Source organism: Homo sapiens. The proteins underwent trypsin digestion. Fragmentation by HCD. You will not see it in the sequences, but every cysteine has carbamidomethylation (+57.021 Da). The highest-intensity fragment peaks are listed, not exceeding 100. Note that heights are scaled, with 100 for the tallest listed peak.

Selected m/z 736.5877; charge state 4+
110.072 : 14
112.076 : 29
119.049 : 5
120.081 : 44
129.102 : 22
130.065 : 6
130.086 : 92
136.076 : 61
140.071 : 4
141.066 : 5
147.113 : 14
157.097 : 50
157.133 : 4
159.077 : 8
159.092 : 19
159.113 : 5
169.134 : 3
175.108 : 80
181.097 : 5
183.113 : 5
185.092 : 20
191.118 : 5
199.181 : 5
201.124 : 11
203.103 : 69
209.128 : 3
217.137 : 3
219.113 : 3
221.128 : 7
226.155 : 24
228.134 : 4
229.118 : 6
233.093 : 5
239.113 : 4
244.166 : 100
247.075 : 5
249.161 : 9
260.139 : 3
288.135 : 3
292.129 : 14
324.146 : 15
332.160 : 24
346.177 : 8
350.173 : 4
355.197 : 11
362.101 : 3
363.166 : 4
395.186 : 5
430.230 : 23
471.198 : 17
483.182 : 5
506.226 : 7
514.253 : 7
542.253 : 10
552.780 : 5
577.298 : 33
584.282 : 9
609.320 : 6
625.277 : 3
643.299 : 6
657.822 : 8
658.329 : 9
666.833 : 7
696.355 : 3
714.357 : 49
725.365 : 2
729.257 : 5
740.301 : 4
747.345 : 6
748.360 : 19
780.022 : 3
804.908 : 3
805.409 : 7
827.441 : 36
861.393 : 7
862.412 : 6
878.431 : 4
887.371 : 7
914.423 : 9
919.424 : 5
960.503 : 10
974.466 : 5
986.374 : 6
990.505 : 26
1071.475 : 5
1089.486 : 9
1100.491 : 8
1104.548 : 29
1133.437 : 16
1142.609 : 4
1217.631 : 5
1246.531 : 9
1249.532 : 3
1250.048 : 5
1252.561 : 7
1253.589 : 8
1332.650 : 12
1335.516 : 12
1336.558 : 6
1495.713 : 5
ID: [Acetyl]-TSFAWHTEDMDLYSINYLHFGEPK
Match confidence: very likely, 90%
Alternatives: n/a
Error: -0.2 ppm; Bonds covered: 9 of 23; Source protein: Lysine-specific demethylase 4A (KDM4A, O75164); Protein positions: 183-206; Measured neutral mass: 2942.322 Da; Order not fixed by the main ion series: T1-S14, G21-E22
Assignments:
- y1, 147.113
- y2, 244.166
- y4, 430.230
- y5, 577.298
- y6, 714.357
- y7, 827.441
- y8, 990.505
- y9, 1104.548
- y9²⁺, 552.780
- y10, 1217.631
- y10²⁺, 609.320
- y1-H2O, 129.102
- y1-NH3, 130.086
- y2-H2O, 226.155
- y3-H2O, 355.197
- y12-H2O²⁺, 725.365
- a2, 203.103
- a3, 350.173
- SI-H2O internal, 183.113
- FA-CO internal, 191.118
- SI internal, 201.124
- FA internal, 219.113
- IN internal, 228.134
- DL internal, 229.118
- HT internal, 239.113
- DM internal, 247.075
- WH internal, 324.146
- DMD internal, 362.101
- HFGE internal, 471.198
- HTED internal, 483.182
- FAWH internal, 542.253
- immonium H, 110.072
- immonium F, 120.081
- immonium Y, 136.076
- immonium W, 159.092